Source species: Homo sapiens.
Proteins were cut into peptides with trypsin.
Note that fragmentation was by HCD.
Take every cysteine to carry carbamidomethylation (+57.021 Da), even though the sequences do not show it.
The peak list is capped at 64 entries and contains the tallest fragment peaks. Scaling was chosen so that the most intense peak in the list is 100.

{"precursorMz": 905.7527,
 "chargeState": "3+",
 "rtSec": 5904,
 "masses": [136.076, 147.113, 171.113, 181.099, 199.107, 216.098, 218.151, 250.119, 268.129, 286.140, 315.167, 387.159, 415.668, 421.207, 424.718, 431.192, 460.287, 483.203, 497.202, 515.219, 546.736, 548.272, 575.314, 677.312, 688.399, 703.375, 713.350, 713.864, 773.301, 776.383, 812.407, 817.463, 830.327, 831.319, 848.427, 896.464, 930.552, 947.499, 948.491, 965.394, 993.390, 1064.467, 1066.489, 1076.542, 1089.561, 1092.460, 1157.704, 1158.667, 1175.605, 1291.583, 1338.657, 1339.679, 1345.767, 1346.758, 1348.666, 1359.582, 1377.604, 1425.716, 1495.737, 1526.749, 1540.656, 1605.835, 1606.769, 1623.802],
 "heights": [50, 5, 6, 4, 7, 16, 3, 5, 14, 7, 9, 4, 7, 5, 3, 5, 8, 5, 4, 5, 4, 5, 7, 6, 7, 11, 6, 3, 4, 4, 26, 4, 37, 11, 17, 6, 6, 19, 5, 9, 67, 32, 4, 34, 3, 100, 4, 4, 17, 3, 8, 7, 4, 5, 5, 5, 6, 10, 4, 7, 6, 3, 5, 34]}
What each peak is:
y1	147.113
y2	218.151
y4	460.287
y5	575.314
y6	688.399
y7	848.427
y7^2+	424.718
y8	947.499
y9	1076.542
y10	1175.605
y11	1338.657
y12	1425.716
y12^2+	713.350
y13	1526.749
y14	1623.802
y14^2+	812.407
b4	515.219
b6	773.301
b6^2+	387.159
b7	830.327
b7^2+	415.668
b8	993.390
b8^2+	497.202
b9	1092.460
b9^2+	546.736
b12	1377.604
b13	1540.656
y3-NH3	315.167
y14-NH3	1606.769
b12-H2O	1359.582
a8	965.394
a9	1064.467
internal PT-CO	171.113
internal PT-H2O	181.099
internal PT	199.107
internal PTS-H2O	268.129
internal PTS	286.140
internal PTSYV	548.272
internal PTSYVE	677.312
immonium Y	136.076
Call: RNEDEEGYVPTSYVEVCLDKNAK
P(correct): 0.99
Could also be: none
Formula: C115H179N31O43S
Calculated mass: 2714.2494 Da
Precursor error: -4.8 ppm
Backbone bonds with an ion: 17 of 22
Protein: Formin-binding protein 1 (FNBP1, Q96RU3)
Location: 593-615
Species: Homo sapiens
Neutral mass: 2714.236 Da
Order not shown by the fragments: R1-D4, K20-N21